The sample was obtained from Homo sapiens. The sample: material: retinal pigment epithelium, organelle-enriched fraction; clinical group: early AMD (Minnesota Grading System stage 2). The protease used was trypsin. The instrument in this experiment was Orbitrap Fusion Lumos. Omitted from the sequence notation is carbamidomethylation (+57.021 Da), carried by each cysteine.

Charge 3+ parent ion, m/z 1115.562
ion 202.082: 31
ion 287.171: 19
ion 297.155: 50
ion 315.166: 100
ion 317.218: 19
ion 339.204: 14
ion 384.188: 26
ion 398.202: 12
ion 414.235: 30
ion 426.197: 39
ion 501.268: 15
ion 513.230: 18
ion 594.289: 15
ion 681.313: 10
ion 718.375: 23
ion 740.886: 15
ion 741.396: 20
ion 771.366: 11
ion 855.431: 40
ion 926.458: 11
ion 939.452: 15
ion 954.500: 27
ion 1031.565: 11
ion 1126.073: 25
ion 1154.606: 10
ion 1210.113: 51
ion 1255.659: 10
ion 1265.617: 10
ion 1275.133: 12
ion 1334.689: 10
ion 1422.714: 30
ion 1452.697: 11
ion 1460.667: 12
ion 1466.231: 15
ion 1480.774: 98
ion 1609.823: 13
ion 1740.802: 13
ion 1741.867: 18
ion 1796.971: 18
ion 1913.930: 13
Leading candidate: NSLVSPAQEPAPLQTAMEPQTTVVHNATDGIK
Confidence: 0.90
Mods: none
Molecular formula: C143H234N40O50S
Monoisotopic mass: 3343.6718 Da
Intensity explained: 77%
Bonds covered: 14 of 31
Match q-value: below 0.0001
Taxon: Homo sapiens
Peaks accounted for: 202.082: b2; 287.171: a3; 297.155: b3-H2O; 315.166: b3; 317.218: y3; 339.204: PLQ internal; 384.188: SPAQ internal; 414.235: b4; 426.197: PAQE internal; 501.268: b5; 594.289: PAQEPA internal; 718.375: y7; 740.886: y14 2+; 855.431: y8; 926.458: b9; 954.500: y9; 1126.073: y21 2+; 1154.606: y11; 1210.113: y23 2+; 1255.659: y12; 1422.714: y27 2+; 1466.231: y28 2+; 1480.774: y14; 1609.823: y15